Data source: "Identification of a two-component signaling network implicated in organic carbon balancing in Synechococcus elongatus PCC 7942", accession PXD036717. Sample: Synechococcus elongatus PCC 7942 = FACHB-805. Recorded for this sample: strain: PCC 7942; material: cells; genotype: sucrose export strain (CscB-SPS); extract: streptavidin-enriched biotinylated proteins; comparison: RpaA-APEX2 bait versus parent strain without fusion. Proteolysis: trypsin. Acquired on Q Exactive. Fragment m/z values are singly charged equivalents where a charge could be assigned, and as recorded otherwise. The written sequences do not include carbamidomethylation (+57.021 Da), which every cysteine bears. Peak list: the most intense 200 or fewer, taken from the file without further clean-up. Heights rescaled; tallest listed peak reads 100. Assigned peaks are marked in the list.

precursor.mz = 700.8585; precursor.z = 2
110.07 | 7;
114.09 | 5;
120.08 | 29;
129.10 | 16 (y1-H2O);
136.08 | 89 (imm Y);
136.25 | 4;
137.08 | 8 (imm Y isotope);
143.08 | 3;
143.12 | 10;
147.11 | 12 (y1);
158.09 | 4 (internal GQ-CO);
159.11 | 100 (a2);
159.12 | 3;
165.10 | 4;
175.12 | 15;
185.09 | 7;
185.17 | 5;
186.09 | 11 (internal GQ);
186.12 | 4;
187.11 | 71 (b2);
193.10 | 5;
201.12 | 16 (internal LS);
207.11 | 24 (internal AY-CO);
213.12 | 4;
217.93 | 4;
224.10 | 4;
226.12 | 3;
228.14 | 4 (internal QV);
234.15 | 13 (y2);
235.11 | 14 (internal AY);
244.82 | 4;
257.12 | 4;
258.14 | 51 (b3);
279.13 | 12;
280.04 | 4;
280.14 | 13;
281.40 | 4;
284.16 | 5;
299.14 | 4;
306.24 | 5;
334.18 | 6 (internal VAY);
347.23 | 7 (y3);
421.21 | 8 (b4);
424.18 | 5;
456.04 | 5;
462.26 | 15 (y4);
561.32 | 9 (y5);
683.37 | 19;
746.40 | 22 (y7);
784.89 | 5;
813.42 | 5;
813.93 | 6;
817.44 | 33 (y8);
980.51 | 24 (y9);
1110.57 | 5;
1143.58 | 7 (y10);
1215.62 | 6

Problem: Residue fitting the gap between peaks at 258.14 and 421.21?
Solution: Spacing 163.07 -> tyrosine (Y), residue mass 163.06.

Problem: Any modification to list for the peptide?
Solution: No, there is none to report.

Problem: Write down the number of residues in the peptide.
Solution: It contains 13 residues.

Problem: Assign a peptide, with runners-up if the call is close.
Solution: SVAYYAGQVDLSK
Chance of being right: 0.99

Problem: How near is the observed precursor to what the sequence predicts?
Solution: The theoretical m/z is 700.8564, which gives an error of +2.9 ppm.